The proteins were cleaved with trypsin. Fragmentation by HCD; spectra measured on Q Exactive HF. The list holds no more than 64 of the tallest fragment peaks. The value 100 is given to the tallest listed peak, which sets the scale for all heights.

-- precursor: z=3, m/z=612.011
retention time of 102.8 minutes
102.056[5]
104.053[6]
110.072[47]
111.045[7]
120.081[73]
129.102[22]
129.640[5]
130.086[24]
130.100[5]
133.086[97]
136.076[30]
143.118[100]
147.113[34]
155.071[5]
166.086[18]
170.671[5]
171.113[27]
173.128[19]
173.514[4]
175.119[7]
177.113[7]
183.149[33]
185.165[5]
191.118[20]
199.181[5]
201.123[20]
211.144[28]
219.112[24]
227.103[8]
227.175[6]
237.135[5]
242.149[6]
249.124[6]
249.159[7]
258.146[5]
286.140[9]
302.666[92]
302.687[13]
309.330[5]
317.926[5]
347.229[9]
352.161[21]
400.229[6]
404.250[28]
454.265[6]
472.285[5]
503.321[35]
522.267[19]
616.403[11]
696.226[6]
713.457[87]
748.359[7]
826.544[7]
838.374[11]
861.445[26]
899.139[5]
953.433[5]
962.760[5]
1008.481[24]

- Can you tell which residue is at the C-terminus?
  Lysine, i.e. K.

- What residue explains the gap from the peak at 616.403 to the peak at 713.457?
  Delta = 97.054; match: proline (P) (residue mass 97.053).

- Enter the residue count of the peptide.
  Peptide length = 17 residues.

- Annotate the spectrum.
  imm E (102.056) | imm M (104.053) | imm H (110.072) | y1-H2O (129.102) | y1-NH3 (130.086) | a2 (143.118) | y1 (147.113) | b2 (171.113) | int SL-CO (173.128) | int IP-CO (183.149) | int SL (201.123) | int IP (211.144) | int PE (227.103) | int VH (237.135) | a3 (258.146) | b3 (286.140) | y3 (347.229) | int DVH (352.161) | y4 (404.250) | int PLVGS (454.265) | y5 (503.321) | b5 (522.267) | y6 (616.403) | y7 (713.457) | b7 (748.359) | y8 (826.544) | b8 (861.445) | b9 (1008.481)

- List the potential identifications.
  {"GIDVHPEIM[+15.9949]IPLVGSLK": "99%"}